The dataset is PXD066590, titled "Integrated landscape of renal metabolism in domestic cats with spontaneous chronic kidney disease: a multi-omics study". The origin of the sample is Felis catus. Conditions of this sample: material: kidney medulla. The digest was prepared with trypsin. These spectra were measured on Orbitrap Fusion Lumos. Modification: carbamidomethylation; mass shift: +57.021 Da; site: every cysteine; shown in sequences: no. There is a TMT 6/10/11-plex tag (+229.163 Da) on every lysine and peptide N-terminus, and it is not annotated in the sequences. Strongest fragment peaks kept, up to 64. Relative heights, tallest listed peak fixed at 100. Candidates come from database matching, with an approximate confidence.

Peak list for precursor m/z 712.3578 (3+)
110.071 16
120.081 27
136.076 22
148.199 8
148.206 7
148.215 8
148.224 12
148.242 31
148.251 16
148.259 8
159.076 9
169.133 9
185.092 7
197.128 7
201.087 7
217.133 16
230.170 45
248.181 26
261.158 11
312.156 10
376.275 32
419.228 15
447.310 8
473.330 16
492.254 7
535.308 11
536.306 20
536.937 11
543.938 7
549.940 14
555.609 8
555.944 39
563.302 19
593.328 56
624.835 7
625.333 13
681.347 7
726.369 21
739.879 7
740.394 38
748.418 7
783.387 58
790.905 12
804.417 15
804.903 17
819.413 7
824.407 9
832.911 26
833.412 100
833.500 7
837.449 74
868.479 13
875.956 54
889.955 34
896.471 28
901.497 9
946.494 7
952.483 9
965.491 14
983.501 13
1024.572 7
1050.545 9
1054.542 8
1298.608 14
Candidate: EGFYGLSAEDPFGCK
Assignment confidence: near certain, 99%
Could also be: n/a
PTMs: only the fixed ones
Monoisotopic mass: 2134.0447 Da
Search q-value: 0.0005
Species: Felis catus
Neutral mass: 2134.052 Da
Order taken from the database: E1-F3
Peak identities: y1 (376.275), y2 (536.306), y3 (593.328), y4 (740.394), y5 (837.449), y5^2 (419.228), y6 (952.483), b3 (563.302), b4 (726.369), b5 (783.387), b6 (896.471), b7 (983.501), b8 (1054.542), b10 (1298.608), b7-18 (965.491), a3 (535.308), a6 (868.479), Imm-F (120.081), Imm-Y (136.076), whole tag (230.170)